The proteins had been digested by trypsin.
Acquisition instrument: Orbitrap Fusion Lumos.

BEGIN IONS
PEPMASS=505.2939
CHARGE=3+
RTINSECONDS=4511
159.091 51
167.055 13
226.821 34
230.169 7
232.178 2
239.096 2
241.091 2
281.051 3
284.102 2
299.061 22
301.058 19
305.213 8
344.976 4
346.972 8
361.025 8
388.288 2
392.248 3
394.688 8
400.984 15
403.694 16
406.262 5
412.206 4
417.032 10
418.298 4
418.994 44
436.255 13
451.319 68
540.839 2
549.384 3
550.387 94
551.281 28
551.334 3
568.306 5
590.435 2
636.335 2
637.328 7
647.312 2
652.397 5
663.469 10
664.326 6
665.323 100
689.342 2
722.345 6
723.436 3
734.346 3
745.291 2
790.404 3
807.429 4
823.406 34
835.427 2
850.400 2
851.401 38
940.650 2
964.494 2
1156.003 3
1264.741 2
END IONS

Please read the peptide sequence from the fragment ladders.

The precursor ion (m/z 505.2939, charge 3+) has a neutral mass of 1512.860 Da.

The y series is read from the C-terminus and starts from water plus a proton (19.018):
y1 451.319: +432.301 = K(+304.21)
y2 550.387: +99.068 = V
y3 663.469: +113.082 = L/I
From the end of the y ladder to the whole peptide (MH+): 850.40 = residues left unassigned

Take a proton (1.007) as the start and read the b series from the N-terminus:
b1 436.255: +435.248 = M with the terminal +304.21
b2 551.281: +115.026 = D
b3 665.323: +114.042 = N
b4 851.401: +186.078 = W
b5 964.494: +113.093 = L/I
From the last b ion to the whole peptide (MH+, less water): 531.36 = a gap consistent with K(+304.21) + V

The peptide in the match is [TMTpro]-MDNWIVK[TMTpro], at 1512.862 Da by calculation. Note that the steps do not separate L from I.

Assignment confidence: 0.99
Marked peaks:
159.091 → immonium W
305.213 → intact tag
436.255 → b1
451.319 → y1
550.387 → y2
551.281 → b2
637.328 → a3
647.312 → b3-H2O
663.469 → y3
665.323 → b3
823.406 → a4
851.401 → b4
964.494 → b5